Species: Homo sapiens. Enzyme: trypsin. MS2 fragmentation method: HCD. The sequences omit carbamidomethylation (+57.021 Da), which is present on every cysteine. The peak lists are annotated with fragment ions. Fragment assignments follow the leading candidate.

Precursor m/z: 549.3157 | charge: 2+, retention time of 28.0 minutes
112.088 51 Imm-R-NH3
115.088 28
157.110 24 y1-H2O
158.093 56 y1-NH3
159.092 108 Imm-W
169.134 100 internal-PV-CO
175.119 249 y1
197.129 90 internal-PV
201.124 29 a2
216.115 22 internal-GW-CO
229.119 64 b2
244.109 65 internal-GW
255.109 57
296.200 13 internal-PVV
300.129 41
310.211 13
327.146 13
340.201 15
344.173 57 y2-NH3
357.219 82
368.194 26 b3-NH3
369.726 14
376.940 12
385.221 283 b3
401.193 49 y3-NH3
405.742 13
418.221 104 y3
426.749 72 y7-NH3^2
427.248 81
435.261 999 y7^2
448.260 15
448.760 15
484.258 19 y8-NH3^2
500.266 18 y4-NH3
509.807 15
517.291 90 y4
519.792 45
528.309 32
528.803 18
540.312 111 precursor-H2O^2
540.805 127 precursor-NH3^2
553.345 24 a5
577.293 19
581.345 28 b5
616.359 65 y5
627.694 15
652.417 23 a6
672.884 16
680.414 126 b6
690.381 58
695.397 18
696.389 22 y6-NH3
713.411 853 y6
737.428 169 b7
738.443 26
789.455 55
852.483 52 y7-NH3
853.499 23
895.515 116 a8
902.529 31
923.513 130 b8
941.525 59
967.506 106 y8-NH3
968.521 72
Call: LDRPVVGWR, 99%
Modified residues: none
Formula: C50H80N16O12
Theoretical neutral mass: 1096.6142 Da
Error: +2.4 ppm
Bond coverage: 7 of 8
Observed mass: 1096.617 Da
Residues the ladder does not order: L1-D2